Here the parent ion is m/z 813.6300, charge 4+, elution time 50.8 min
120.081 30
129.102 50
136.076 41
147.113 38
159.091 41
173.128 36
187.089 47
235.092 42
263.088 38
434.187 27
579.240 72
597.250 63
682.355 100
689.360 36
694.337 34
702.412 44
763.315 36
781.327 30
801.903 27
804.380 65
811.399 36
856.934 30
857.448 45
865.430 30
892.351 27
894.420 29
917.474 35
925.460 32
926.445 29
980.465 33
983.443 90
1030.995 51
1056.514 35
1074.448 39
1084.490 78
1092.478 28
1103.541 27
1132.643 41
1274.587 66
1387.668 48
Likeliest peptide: MMVDKDGDVTVTN(deam)DGATILSMMDVDHQIAK
Assignment confidence: 0.90
Other possibilities: none
Precursor error: +1.3 ppm
Explained intensity: 38%
Cleavages seen: 11 of 29
Source protein: T-complex protein 1 subunit epsilon (CCT5, P48643)
Taxon: Homo sapiens
Measured neutral mass: 3250.491 Da
Residues whose order the peaks leave open: V3-D8, V9-T10, N13-D14, G15-I18, S20-M21, D23-A29
Interpreted peaks:
* 129.102 = y1-H2O
* 147.113 = y1
* 235.092 = a2
* 263.088 = b2
* 694.337 = y12(2+)
* 781.327 = b15-H2O(2+)
* 856.934 = y16-NH3(2+)
* 865.430 = y16(2+)
* 892.351 = b8
* 925.460 = y8
* 980.465 = y18(2+)
* 1030.995 = y19(2+)
* 1056.514 = y9
* 1074.448 = b10-H2O
* 1092.478 = b10
* 1274.587 = y11
* 1387.668 = y12

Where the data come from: organism=Homo sapiens. The peptides result from digestion with trypsin. Fragment ions were generated by HCD.